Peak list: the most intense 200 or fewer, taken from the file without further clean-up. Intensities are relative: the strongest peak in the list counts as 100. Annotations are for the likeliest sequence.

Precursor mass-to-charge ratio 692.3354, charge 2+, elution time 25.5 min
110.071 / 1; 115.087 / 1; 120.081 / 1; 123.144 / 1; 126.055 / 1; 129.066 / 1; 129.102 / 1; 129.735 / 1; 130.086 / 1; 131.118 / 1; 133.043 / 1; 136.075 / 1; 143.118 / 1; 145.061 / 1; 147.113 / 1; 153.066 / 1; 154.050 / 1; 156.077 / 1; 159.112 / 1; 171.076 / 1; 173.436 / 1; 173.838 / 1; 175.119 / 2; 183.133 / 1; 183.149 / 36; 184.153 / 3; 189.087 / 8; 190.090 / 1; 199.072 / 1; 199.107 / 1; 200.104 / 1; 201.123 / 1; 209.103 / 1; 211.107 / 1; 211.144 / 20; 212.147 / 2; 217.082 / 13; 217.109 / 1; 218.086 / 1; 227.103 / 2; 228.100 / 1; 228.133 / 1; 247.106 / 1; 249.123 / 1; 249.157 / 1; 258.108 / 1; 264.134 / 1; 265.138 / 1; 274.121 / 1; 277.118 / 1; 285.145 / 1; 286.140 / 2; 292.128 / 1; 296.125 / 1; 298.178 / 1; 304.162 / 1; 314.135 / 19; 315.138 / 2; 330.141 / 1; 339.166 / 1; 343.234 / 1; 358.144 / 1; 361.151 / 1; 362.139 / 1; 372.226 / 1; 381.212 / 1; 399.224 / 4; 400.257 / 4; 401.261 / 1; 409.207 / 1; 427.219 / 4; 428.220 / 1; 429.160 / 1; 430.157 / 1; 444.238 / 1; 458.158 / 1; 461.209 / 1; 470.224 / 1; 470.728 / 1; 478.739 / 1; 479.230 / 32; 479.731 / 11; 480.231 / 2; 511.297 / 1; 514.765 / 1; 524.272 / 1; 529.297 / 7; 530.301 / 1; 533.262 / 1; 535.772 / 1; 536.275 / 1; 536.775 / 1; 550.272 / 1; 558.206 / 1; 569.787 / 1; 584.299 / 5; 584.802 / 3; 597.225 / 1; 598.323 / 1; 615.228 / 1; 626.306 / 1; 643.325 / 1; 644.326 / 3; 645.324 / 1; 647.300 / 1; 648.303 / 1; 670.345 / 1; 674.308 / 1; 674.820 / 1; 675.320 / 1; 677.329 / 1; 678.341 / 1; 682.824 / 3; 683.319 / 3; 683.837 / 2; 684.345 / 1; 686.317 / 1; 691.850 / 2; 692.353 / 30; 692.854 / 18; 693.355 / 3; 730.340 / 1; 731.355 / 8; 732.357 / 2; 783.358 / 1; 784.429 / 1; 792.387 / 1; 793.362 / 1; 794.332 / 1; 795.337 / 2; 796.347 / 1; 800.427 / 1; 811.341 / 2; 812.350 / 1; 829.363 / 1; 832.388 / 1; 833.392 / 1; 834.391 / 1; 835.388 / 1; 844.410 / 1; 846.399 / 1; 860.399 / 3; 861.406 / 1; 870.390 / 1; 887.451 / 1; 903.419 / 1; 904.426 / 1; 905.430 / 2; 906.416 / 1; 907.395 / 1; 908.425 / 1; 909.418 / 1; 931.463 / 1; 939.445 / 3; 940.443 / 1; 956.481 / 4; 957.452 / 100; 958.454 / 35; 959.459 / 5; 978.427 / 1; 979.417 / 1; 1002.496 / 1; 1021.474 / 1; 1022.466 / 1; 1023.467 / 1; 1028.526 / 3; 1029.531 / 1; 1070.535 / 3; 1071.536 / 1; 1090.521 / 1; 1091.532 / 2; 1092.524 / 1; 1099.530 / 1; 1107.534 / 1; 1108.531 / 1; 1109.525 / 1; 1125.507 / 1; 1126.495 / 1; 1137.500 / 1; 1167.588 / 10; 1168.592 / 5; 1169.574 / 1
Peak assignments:
m/z 147.11: y1
m/z 343.23: y3
m/z 400.26: y4
m/z 529.30: y5
m/z 644.33: y6
m/z 731.36: y7
m/z 860.40: y8
m/z 957.45: y9
m/z 479.23: y9^2
m/z 1070.54: y10
m/z 535.77: y10^2
m/z 1167.59: y11
m/z 584.30: y11^2
m/z 217.08: b2
m/z 314.14: b3
m/z 427.22: b4
m/z 524.27: b5
m/z 129.10: y1-H2O
m/z 130.09: y1-NH3
m/z 939.45: y9-H2O
m/z 470.22: y9-H2O^2
m/z 199.07: b2-H2O
m/z 296.13: b3-H2O
m/z 409.21: b4-H2O
m/z 189.09: a2
m/z 286.14: a3
m/z 399.22: a4
m/z 183.15: PI-CO internal
m/z 199.11: EP-CO internal
m/z 211.14: PI internal
m/z 227.10: EP internal
m/z 429.16: PESN[Deamidated] internal
m/z 558.21: PESN[Deamidated]E internal
m/z 615.23: PESN[Deamidated]EG internal
m/z 184.15: PI-CO internal isotope
m/z 190.09: a2 isotope
m/z 212.15: PI internal isotope
m/z 218.09: b2 isotope
m/z 315.14: b3 isotope
m/z 401.26: y4 isotope
m/z 428.22: b4 isotope
m/z 470.73: y9-H2O^2 isotope
m/z 479.73: y9^2 isotope
m/z 480.23: y9^2 2nd isotope
m/z 530.30: y5 isotope
m/z 536.28: y10^2 isotope
m/z 536.78: y10^2 2nd isotope
m/z 584.80: y11^2 isotope
m/z 645.32: y6 isotope
m/z 732.36: y7 isotope
m/z 861.41: y8 isotope
m/z 940.44: y9-H2O isotope
m/z 958.45: y9 isotope
m/z 959.46: y9 2nd isotope
m/z 1071.54: y10 isotope
m/z 1168.59: y11 isotope
Proposed sequence: SEPIPESN[Deamidated]EGPVK
ID confidence: very strong, 99%
Other candidates: nothing close
Error: -0.2 ppm; Bond coverage: 10 of 12; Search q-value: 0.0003; Protein: Protein disulfide-isomerase A3 (Pdia3, P27773); Observed mass: 1382.656 Da

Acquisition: The origin of the sample is Mus musculus. Recorded for this sample: material: primary myoblasts; genotype: floxed control (Tnf flox); time: 2 days differentiation; extract: cytoplasmic protein fraction. For digestion, trypsin was used. The mass spectrometer used was Orbitrap Exploris 480, with HCD as the fragmentation method.